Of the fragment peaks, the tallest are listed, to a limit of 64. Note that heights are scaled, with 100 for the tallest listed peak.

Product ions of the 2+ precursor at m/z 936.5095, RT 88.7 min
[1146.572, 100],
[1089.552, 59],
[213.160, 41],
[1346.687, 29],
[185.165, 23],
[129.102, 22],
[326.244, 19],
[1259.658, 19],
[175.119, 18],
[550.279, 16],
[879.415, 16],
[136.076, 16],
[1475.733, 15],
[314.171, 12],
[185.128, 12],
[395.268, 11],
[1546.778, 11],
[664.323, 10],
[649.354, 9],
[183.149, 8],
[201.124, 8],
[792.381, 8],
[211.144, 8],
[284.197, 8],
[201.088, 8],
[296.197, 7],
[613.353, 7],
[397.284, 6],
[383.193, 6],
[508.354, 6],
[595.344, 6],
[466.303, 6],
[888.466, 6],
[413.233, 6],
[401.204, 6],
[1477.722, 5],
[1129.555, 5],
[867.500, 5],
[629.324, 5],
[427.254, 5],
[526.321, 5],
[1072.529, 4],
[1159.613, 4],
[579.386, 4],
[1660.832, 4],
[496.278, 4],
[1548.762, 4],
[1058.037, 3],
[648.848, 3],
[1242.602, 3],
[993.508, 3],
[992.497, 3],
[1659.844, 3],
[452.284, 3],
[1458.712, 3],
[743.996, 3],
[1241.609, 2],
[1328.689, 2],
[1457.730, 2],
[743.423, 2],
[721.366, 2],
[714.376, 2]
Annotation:
ion	m/z
y1	175.119
int(PL-CO)	183.149
int(LA)	185.128
a2	185.165
int(AE)	201.088
int(SL)	201.124
int(PL)	211.144
b2	213.160
int(VLA)	284.197
int(LAE)	314.171
b3	326.244
b4	397.284
int(LAES)	401.204
b5	526.321
y4	550.279
b6-H2O	595.344
b6	613.353
y5	664.323
y6	792.381
y7	879.415
y8	992.497
y8 M+1	993.508
y9-NH3	1072.529
y9	1089.552
y10-NH3	1129.555
y10	1146.572
y11	1259.658
y12-H2O	1328.689
y12	1346.687
y13-H2O	1457.730
y13-NH3	1458.712
y13	1475.733
y14	1546.778
y15	1659.844
Proposed sequence: LVLAESLGPLSQNPFMR, confident
Modifications: none; Molecular formula: C84H138N22O24S; Monoisotopic mass: 1870.9975 Da; Intensity explained: 76%; Cleavages seen: 13 of 16; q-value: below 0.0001; Protein match: Taperin (Tprn, A2AI08); Position in protein: 50-66; Organism: Mus musculus; Order not shown by the fragments: L1-V2, P14-M16

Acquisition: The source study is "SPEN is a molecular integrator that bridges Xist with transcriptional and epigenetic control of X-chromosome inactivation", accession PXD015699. Biological source: Mus musculus. Experimental condition: material: nuclear extract; extract: GFP-trap immunoprecipitate. Peptides were generated by digestion with trypsin. Precursors were fragmented using HCD; instrument: Q Exactive HF-X.